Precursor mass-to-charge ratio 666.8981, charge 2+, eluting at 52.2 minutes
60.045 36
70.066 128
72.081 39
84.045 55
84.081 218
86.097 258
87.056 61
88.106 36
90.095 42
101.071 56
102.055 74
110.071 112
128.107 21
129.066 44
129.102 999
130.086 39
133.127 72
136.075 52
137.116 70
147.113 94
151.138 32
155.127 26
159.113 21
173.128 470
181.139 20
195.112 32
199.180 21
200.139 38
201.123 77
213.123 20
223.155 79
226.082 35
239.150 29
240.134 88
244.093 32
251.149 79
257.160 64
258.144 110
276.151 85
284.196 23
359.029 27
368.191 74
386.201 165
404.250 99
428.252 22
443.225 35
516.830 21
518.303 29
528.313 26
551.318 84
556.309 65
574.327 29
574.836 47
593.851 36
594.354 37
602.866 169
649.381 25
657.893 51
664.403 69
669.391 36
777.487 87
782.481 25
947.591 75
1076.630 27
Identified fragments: y1 at 147.113 | y3 at 404.250 | y4 at 551.318 | y5 at 664.403 | y6 at 777.487 | y8 at 947.591 | y9 at 1076.630 | y10 2+ at 602.866 | b2 at 129.066 | b3 at 257.160 | b4 at 386.201 | b5 at 443.225 | b6 at 556.309 | b7 at 669.391 | b8 at 782.481 | y1-H2O at 129.102 | y1-NH3 at 130.086 | y2-H2O at 258.144 | y10-NH3 2+ at 594.354 | b3-H2O at 239.150 | b3-NH3 at 240.134 | b4-H2O at 368.191 | a2 at 101.071 | a6 at 528.313 | p-H2O 2+ at 657.893 | int GII at 284.196 | int KEGI at 428.252 | immonium E-H2O at 84.045 | immonium K-NH3 at 84.081 | immonium L/I at 86.097 | immonium E at 102.055
Potential peptides:
1. GAKEGIILFKEK: 99%
Modifications: none; Error: +0.3 ppm; Matched intensity: 63%; Bond coverage: 9 of 11; Protein: Lupus La protein (SSB, P05455); Organism: Homo sapiens; Order not fixed by the main ion series: G1-A2, K10-E11

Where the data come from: The sample material stems from Homo sapiens. Sample conditions: strain: U2OS; material: cells; extract: cytosolic fraction; method: SILAC labelling, Q Exactive. The protease used was trypsin. Note that fragmentation was by HCD.